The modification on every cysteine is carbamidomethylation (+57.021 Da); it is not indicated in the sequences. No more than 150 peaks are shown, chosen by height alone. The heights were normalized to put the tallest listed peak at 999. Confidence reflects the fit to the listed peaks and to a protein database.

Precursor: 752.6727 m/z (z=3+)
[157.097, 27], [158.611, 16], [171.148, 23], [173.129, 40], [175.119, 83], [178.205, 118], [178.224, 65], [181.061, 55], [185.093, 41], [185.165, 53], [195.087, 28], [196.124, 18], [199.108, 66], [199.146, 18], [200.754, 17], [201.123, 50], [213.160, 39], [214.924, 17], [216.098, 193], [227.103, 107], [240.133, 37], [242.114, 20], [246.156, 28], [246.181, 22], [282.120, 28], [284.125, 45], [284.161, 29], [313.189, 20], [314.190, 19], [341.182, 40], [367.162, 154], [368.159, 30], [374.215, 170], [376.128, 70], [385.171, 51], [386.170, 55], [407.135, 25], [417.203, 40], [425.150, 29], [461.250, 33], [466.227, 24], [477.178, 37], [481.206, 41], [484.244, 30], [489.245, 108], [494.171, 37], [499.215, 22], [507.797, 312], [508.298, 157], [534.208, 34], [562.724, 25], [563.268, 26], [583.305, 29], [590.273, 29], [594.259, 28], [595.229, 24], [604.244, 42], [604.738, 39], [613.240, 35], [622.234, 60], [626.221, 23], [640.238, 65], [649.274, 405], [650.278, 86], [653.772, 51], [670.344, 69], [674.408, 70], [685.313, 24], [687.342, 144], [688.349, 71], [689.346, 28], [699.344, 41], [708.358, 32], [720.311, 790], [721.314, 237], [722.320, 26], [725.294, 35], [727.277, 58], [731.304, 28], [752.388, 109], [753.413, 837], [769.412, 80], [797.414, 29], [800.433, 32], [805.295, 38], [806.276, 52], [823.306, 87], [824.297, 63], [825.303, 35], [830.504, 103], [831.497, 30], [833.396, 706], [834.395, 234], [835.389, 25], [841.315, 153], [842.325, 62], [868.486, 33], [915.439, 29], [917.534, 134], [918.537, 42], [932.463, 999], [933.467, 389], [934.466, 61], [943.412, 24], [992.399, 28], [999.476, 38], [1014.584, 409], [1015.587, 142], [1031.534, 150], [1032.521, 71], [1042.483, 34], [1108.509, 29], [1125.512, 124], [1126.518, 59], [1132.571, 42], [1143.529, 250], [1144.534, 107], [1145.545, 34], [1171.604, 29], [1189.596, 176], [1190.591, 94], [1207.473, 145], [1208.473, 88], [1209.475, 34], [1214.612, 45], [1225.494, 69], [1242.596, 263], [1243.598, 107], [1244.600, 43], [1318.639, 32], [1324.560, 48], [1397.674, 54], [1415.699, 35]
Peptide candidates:
* SQCTYSNPEGTVVLACDQAR	99%
PTMs: only the fixed ones; Formula: C91H146N28O35S2; Calculated mass: 2254.9947 Da; Error: +0.7 ppm; Share of listed intensity explained: 54%; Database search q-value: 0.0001; Neutral mass: 2254.996 Da
Peak annotations: y8 = 932.463 | y6 = 720.311 | y7 = 833.396 | y5 = 649.274 | y8 isotope = 933.467 | y6 isotope = 721.314 | y7 isotope = 834.395 | b2 = 216.098 | y11 = 1189.596 | y3 = 374.215 | b7 = 841.315 | y9 = 1031.534 | b11-H2O = 1207.473 | y4 = 489.245 | internal-PE = 227.103 | y11 isotope = 1190.591 | b11-H2O isotope = 1208.473 | b7-H2O = 823.306 | y5 isotope = 650.278 | y1 = 175.119 | b3 = 376.128 | b11 = 1225.494 | internal-PE-CO = 199.108 | b5 = 640.238 | b7-NH3 = 824.297 | b7 isotope = 842.325 | y8 2nd isotope = 934.466 | b5-H2O = 622.234 | b6 = 727.277 | y13-H2O = 1397.674 | internal-VL-CO = 185.165 | internal-PEGT = 385.171 | b12 = 1324.560 | internal-PEG = 284.125 | y10 = 1132.571 | y13-H2O++ = 699.344 | y7++ = 417.203 | internal-VL = 213.160 | b4 = 477.178 | y13 = 1415.699 | b7-NH3 isotope = 825.303 | b11-H2O 2nd isotope = 1209.475 | y13++ = 708.358 | y12 = 1318.639 | internal-PEGTV = 484.244 | y8-NH3 = 915.439 | y11-H2O = 1171.604 | internal-CTY = 425.150 | y2 = 246.156 | y6 2nd isotope = 722.320 | internal-VV-CO = 171.148 | internal-VV = 199.146
Probably co-isolated: VTTVASHTSDSGVPSGVTEVVVK/3 at m/z 752.73, with b2 = 201.123 | y2 = 246.181 | y6 = 674.408 | b8 = 797.414 | y8 = 830.504 | y9 = 917.534 | b10 = 999.476 | y10 = 1014.584 | b12 = 1143.529 | b13 = 1242.596

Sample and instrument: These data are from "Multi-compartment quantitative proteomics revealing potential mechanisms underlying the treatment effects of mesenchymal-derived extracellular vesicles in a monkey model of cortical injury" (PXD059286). The biological source of the sample is Macaca mulatta. Experimental condition: material: depleted plasma; health: cortical injury of primary motor cortex; time: 14 days after injury (before second infusion). Digestion protease: trypsin. Instrument used: Orbitrap Fusion Lumos. Fragmentation used: HCD.